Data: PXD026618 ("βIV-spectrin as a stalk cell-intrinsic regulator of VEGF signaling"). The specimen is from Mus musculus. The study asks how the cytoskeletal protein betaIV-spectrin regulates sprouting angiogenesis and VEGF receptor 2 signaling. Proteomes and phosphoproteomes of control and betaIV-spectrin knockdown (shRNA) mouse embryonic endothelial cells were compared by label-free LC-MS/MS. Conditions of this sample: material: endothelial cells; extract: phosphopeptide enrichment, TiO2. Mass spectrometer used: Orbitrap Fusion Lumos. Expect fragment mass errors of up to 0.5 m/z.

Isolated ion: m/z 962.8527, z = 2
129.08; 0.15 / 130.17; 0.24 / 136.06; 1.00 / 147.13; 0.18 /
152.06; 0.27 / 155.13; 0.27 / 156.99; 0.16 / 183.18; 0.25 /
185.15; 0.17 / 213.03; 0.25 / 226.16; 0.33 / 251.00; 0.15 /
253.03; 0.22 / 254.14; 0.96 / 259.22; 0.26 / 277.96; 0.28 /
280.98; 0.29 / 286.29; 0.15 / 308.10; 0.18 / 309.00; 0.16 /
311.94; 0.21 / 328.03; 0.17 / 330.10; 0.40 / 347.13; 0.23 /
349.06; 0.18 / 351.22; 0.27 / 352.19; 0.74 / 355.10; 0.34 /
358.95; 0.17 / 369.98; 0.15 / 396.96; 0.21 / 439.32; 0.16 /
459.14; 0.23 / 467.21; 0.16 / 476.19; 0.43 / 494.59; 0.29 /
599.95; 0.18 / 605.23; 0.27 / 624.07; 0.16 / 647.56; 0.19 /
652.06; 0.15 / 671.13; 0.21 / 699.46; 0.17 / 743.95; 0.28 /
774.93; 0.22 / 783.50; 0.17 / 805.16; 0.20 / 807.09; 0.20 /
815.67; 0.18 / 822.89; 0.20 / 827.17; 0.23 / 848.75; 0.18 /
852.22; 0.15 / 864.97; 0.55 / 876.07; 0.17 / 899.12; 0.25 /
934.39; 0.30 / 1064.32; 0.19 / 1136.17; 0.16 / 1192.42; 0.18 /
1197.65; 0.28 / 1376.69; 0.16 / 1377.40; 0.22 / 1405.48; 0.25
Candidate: S[Phospho]LAVS[Phospho]DEEEAEEEAEK (confidence 0.99)
PTMs: phosphorylation on S1 and phosphorylation on S5 | Chemical formula: C71H115N17O41P2 | Calculated mass: 1923.6912 Da | Error: -0.2 ppm | Intensity explained: 31% | Protein: ATPase MORC2A (Morc2a, Q69ZX6) | Location: 737-752 | Species: Mus musculus | Neutral mass: 1923.691 Da | Residues whose order the peaks leave open: S1-L2, V4-D6, E9-E11, A14-E15
Marked peaks:
129.08: y1-H2O
147.13: y1
183.18: b2-H3PO4
253.03: a2
254.14: b3-H3PO4
280.98: b2
330.10: y3-NH3
347.13: y3
352.19: b3
459.14: y4-NH3
476.19: y4
605.23: y5
822.89: y14²⁺
934.39: y8
1192.42: y10